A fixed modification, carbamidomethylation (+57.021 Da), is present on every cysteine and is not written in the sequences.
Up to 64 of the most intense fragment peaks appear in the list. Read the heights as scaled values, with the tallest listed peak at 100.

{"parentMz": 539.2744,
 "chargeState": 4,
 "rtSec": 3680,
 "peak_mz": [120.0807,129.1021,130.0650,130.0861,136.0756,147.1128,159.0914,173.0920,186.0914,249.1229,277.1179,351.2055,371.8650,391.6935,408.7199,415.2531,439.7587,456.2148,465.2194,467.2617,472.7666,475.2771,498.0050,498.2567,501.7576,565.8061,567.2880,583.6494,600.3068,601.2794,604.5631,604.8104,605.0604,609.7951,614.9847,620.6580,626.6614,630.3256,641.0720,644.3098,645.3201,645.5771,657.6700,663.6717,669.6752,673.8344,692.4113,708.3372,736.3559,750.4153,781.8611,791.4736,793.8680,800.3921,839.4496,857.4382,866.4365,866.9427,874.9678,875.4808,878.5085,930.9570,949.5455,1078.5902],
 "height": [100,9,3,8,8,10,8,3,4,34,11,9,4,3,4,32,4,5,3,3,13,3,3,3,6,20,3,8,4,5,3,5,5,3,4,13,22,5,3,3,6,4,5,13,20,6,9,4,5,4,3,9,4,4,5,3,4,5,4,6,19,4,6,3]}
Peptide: FEEAARKEDEASVERLFK (almost certain, 99%)
Elemental formula: C94H148N26O32
Calculated monoisotopic mass: 2153.0753 Da
Share of listed intensity explained: 52%
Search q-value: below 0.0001
Protein match: Conserved oligomeric Golgi complex subunit 4 (LOC113501375, A0A7E5WCD6)
Protein positions: 175-192
Species: Trichoplusia ni
Residues the ladder does not order: A5-D9, E14-L16
Assigned peaks: F immonium (120.0807), y1-H2O (129.1021), y1-NH3 (130.0861), y1 (147.1128), a2 (249.1229), b2 (277.1179), y7 2+ (439.7587), y8 2+ (475.2771), y15 3+ (583.6494), y16 3+ (626.6614), y17 3+ (669.6752), y5 (692.4113), y6 (791.4736), y14 2+ (839.4496), y15 2+ (874.9678), y7 (878.5085), b16 2+ (930.9570), y8 (949.5455), y9 (1078.5902)

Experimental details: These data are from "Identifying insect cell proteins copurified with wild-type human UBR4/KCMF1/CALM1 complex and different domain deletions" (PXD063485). Taxon: Trichoplusia ni. Human UBR4/KCMF1/CALM1 E4 ubiquitin ligase complexes (wild type and deletions of the KCMF1 ZZ-DZB domain, the UBR4 BS2 domain or the UBR4 UBL domain) were purified from insect cells. LC-MS identified insect proteins that copurify with the complexes, looking for proteins lost on domain deletion. Digests with three proteases were used to map the native N-termini of the copurified proteins. Each run is a combined search result covering several complex variants. Recorded for this sample: strain: High Five cells; material: purified recombinant human UBR4/KCMF1/CALM1 complex with copurified insect proteins; extract: HisTrap affinity and size-exclusion purification. Proteins were proteolysed with trypsin. The spectra come from Orbitrap Exploris 480, and fragmentation was by HCD.